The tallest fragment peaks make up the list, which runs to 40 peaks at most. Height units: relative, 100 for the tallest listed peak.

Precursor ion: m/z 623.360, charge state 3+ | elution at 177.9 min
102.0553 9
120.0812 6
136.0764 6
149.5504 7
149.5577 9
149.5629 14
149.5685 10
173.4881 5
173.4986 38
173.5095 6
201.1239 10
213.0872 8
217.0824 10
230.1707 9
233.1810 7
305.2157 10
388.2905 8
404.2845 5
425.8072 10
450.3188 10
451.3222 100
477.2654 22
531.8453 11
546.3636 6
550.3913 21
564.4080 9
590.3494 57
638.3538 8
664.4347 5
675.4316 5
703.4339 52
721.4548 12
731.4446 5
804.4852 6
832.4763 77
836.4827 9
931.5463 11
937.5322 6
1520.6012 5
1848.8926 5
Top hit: (+304.21)-GDLLEVTDGNVK(+304.21)
Reliability: secure
Other possibilities: none close
Chemical formula: C69[13C]14H140N16[15N]4O27 | Matched intensity: 67% | Backbone bonds with an ion: 10 of 11 | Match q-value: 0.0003 | Protein match: N-alpha-acetyltransferase 25, NatB auxiliary subunit (Naa25, Q8BWZ3) | Taxon: Mus musculus | Stretches of unproven order: G1-D2
Peak labels:
451.32,y1
550.39,y2
664.43,y3
721.45,y4
836.48,y5
937.53,y6
477.27,b2
590.35,b3
703.43,b4
832.48,b5
931.55,b6
804.49,a5
201.12,internal-VT
217.08,internal-TD
102.06,imm(E)
305.22,intact tag

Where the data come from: Organism(s): Mus musculus. enzyme=trypsin. The instrument in this experiment was Orbitrap Fusion; ions were fragmented by HCD.